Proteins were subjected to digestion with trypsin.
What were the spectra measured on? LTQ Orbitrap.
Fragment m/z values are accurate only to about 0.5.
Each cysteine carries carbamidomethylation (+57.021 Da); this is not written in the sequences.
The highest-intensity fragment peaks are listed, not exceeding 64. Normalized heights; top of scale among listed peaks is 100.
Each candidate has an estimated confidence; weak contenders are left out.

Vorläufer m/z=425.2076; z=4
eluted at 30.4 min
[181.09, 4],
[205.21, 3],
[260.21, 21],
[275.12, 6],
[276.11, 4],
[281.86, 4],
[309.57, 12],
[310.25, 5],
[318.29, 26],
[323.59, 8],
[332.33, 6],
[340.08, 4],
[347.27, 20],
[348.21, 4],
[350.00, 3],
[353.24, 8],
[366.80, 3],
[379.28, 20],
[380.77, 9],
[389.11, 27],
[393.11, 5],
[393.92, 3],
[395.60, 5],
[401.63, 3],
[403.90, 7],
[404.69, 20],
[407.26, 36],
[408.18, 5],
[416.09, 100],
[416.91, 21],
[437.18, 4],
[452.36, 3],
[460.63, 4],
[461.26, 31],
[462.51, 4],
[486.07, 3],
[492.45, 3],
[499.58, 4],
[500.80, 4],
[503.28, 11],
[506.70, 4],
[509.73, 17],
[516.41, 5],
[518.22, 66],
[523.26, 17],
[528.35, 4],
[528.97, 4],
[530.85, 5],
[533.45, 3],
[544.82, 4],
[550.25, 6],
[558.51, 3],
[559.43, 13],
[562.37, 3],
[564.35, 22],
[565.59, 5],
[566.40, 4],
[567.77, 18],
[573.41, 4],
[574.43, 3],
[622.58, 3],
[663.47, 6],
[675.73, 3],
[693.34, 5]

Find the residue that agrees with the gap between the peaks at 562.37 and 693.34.
Gap 130.97: methionine (M), residue mass 131.04.

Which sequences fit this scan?
LAHGGQVNLDMEDHR[Label:13C(6)]
Match confidence: confident, 99%
Competing matches: none in contention

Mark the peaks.
y2 318.29, y5^2+ 347.27, b4 379.28, b8^2+ 389.11, y6^2+ 404.69, y7^2+ 461.26, b10^2+ 503.28, y8^2+ 518.22, y4 562.37, b6 564.35, y9^2+ 567.77, b7 663.47, y5 693.34

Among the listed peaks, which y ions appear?
y2, y4, y5, y6, y7, y8 and y9.

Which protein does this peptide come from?
NSFL1 cofactor p47 (Nsfl1c, Q9CZ44), residues 225 to 239.

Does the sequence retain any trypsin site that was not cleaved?
No.